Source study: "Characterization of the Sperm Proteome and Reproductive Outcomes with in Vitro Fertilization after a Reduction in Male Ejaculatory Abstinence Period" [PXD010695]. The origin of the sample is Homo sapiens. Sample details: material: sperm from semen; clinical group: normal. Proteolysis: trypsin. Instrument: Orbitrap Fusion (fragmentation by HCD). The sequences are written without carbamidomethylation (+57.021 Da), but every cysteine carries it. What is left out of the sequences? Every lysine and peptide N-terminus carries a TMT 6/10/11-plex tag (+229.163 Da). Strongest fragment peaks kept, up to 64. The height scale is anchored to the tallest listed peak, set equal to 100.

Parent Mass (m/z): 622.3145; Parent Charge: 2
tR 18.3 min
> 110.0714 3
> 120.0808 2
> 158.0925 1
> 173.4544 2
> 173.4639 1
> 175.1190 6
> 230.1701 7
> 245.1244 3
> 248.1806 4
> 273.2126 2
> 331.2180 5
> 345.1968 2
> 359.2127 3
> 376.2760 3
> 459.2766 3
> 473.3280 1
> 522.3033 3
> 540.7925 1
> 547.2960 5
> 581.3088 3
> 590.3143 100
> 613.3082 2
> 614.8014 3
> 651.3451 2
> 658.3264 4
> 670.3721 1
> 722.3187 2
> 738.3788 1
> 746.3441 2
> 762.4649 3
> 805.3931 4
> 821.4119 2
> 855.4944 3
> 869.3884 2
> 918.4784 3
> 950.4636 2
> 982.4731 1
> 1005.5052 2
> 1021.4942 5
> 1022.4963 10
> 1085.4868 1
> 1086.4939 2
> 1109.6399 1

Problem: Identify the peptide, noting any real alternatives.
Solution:
1. EM(ox)SEFLSR (confidence 99%)

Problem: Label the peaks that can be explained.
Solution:
ion	m/z
Imm-F	120.0808
y1-NH3	158.0925
y1	175.1190
intact tag	230.1701
y2-NH3	245.1244
a1	331.2180
b1	359.2127
y4	522.3033
precursor-CH4SO^2	590.3143
precursor-H2O^2	613.3082
y5	651.3451
b4-CH4SO	658.3264
b4	722.3187
y6	738.3788
b5-CH4SO	805.3931
y7-CH4SO	821.4119
b5	869.3884
b6-CH4SO	918.4784
b6	982.4731
b7-CH4SO	1005.5052

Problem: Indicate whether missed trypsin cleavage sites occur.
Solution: None.